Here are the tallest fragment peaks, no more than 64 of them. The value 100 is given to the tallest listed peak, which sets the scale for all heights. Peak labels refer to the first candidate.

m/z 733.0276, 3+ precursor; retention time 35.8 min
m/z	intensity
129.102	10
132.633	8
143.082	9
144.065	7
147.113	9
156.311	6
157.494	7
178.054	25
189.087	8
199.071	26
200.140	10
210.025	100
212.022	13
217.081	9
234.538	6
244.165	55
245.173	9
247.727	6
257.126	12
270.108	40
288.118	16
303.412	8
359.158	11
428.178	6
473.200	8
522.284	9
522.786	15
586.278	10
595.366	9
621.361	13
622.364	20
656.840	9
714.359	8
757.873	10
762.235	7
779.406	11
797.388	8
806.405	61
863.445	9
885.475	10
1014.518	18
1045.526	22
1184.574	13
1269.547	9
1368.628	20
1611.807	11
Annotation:
mz,ion
147.113,y1
244.165,y2
885.475,y8
1014.518,y9
656.840,y12++
714.359,y13++
757.873,y14++
1611.807,y15
806.405,y15++
217.081,b2
288.118,b3
359.158,b4
473.200,b5
586.278,b6
129.102,y1-H2O
199.071,b2-H2O
270.108,b3-H2O
797.388,b16-H2O++
189.087,a2
143.082,int. AA
257.126,int. AAN
428.178,int. PSDQ
Leading candidate: DTAANIPSDQGIEGNKQDVPK (confidence 99%)
PTMs: none
Formula: C91H149N27O36
Precursor mass error: -2.2 ppm
Matched intensity: 50%
Cleavages seen: 12 of 20
Residues whose order the peaks leave open: D1-T2, Q10-I12, G14-V19

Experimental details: The protease here was trypsin. Instrument: Q Exactive; fragmentation: HCD.